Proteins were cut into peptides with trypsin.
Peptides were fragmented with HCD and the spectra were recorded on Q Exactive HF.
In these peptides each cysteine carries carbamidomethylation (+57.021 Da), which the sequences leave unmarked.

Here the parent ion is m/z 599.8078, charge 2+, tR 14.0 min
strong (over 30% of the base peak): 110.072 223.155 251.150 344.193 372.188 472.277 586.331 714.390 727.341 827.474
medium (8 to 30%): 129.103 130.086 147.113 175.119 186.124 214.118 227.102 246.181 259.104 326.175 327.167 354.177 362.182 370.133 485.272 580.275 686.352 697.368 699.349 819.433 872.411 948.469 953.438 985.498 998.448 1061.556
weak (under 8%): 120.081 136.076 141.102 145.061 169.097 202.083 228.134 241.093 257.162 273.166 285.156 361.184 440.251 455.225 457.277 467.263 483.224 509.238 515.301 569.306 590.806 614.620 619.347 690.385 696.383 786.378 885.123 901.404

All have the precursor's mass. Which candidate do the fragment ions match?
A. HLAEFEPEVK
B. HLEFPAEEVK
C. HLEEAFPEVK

Selected: C, HLEEAFPEVK. The b and y ions that match come to 8 for A, 7 for B and 13 for C.

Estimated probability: 0.99
Fragment assignments: 147.113 [y1 +K] | 246.181 [y2 +V] | 472.277 [y4 +PE] | 619.347 [y5 +F] | 690.385 [y6 +A] | 819.433 [y7 +E] | 948.469 [y8 +E] | 1061.556 [y9 +L] | 251.150 [b2 +HL] | 509.238 [b4 +EE] | 580.275 [b5 +A] | 727.341 [b6 +F] | 953.438 [b8 +PE] | 129.103 [y1-H2O] | 130.086 [y1-NH3] | 362.182 [b3-H2O] | 223.155 [a2] | 699.349 [a6] | 590.806 [p-H2O^2] | 326.175 [int(PEV)] | 110.072 [imm H] | 120.081 [imm F]